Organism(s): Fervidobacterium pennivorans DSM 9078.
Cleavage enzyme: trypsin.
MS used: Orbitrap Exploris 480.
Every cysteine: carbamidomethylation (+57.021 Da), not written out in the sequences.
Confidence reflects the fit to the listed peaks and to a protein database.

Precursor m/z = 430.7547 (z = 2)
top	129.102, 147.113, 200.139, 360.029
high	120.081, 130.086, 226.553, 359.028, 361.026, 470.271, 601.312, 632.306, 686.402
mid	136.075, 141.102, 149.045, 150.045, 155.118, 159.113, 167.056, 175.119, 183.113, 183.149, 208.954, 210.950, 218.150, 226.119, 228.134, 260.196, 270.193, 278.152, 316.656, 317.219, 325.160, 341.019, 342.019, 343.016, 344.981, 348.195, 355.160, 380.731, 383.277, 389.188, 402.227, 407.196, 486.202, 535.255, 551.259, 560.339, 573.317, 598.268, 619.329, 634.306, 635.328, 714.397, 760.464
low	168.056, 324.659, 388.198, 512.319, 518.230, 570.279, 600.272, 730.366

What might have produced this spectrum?
RIAEMIK
ID confidence: 85%

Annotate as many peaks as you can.
y1-H2O (129.102) | y1 (147.113) | b5 (601.312) | y1-NH3 (130.086) | b4 (470.271) | a6 (686.402) | b6 (714.397) | a5 (573.317) | y2 (260.196) | b2 (270.193)

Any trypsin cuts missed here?
Missed after R1; count 1.